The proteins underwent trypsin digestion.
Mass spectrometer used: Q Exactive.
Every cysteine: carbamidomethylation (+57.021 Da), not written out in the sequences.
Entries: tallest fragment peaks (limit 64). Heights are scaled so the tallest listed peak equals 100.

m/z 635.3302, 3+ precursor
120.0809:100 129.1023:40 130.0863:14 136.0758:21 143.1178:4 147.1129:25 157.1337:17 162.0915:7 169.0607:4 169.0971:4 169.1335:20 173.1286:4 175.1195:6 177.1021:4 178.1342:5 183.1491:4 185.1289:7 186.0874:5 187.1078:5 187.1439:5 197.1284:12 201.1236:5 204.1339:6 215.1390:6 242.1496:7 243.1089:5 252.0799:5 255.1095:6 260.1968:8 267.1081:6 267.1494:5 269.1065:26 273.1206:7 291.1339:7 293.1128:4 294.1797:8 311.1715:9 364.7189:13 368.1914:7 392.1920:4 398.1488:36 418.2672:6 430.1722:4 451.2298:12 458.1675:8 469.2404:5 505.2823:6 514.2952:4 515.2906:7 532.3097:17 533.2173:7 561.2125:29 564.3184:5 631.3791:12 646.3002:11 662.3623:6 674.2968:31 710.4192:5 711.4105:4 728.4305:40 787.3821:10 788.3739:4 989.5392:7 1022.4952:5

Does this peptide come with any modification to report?
Nope.

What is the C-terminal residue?
K, that is, lysine.

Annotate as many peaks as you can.
147.1129: y1 | 260.1968: y2 | 418.2672: y4 | 532.3097: y5 | 631.3791: y6 | 728.4305: y7 | 364.7189: y7²⁺ | 989.5392: y10 | 269.1065: b2 | 398.1488: b3 | 561.2125: b4 | 674.2968: b5 | 787.3821: b6 | 129.1023: y1-H2O | 130.0863: y1-NH3 | 201.1236: y4-NH3²⁺ | 514.2952: y5-H2O | 710.4192: y7-H2O | 711.4105: y7-NH3 | 533.2173: a4 | 646.3002: a5 | 169.1335: internal-PV-CO | 186.0874: internal-QG | 187.1439: internal-TI-CO | 197.1284: internal-PV | 215.1390: internal-TI | 242.1496: internal-IQ | 243.1089: internal-QGG | 255.1095: internal-NGT-H2O | 267.1081: internal-HE | 273.1206: internal-NGT | 293.1128: internal-EY | 311.1715: internal-PVN | 368.1914: internal-PVNG | 430.1722: internal-HEY | 469.2404: internal-PVNGT | 120.0809: immonium F | 136.0758: immonium Y

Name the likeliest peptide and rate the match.
MHEYIIQGGFPVNGTIK
Match confidence: 99%
Close rivals: -

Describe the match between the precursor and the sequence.
The calculated m/z is 635.3293, so the error is +1.3 ppm.

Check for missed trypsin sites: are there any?
None present.

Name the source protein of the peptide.
UDP-N-acetylglucosamine 1-carboxyvinyltransferase (murA, Q73Q03), residues 1 to 17.

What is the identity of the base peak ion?
It is immonium F at m/z 120.0809: the immonium ion of phenylalanine.